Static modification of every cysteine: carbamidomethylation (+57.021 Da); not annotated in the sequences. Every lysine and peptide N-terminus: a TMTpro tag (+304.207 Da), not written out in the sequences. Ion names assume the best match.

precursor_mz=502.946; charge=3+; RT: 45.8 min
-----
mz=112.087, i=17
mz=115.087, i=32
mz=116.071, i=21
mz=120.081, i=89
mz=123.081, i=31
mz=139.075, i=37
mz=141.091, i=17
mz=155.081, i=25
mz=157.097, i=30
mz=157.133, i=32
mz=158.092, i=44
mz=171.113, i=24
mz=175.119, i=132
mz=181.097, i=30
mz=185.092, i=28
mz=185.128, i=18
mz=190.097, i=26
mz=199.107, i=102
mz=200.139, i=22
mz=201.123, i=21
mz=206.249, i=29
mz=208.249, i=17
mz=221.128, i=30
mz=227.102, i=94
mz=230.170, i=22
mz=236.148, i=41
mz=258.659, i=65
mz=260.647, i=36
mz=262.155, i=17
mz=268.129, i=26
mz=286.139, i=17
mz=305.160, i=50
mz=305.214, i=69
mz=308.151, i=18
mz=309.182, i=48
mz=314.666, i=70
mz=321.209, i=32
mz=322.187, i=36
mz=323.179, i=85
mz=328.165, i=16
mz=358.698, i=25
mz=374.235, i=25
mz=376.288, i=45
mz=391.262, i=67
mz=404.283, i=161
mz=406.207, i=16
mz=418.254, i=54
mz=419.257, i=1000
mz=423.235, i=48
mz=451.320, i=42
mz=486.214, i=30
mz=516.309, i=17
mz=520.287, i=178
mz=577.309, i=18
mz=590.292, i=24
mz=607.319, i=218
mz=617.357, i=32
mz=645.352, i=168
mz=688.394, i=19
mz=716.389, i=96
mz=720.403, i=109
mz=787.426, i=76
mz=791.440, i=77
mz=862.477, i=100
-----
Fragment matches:
* 112.087 = imm(R-NH3)
* 120.081 = imm(F)
* 157.097 = SP-CO internal
* 157.133 = AL-CO internal
* 158.092 = y1-NH3
* 171.113 = PT-CO internal
* 175.119 = y1
* 181.097 = PT-H2O internal
* 185.092 = SP internal
* 185.128 = AL internal
* 199.107 = PT internal
* 201.123 = LS internal
* 227.102 = PE internal
* 260.647 = y4^2
* 268.129 = SPT-H2O internal
* 286.139 = SPT internal
* 305.160 = y2-NH3
* 305.214 = whole tag
* 322.187 = y2
* 391.262 = a1
* 406.207 = y3-NH3
* 419.257 = b1
* 423.235 = y3
* 516.309 = b2
* 520.287 = y4
* 590.292 = y5-NH3
* 607.319 = y5
* 617.357 = a3
* 645.352 = b3
* 688.394 = a4
* 716.389 = b4
* 720.403 = y6
* 787.426 = b5
* 791.440 = y7
* 862.477 = y8
Proposed sequence: NPEAALSPTFR
Certainty: very strong, 99%
Explained intensity: 74%
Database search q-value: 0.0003
Residues whose order the peaks leave open: none

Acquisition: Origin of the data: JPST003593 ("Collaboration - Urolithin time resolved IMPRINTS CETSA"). Sample species: Homo sapiens. Time-resolved IMPRINTS-CETSA was used to profile changes in protein thermal stability and abundance in HEK293 cells treated with urolithin. Cells from three biological replicates treated with DMSO or urolithin for 30 min, 2 h, 6 h and 12 h were heated and multiplexed with TMT16 labels, and each multiplex was fractionated before LC-MS. The sample: strain: HEK293; material: cells; fraction: 8. Proteins were proteolysed with trypsin. The instrument in this experiment was Q Exactive; ions were fragmented by HCD.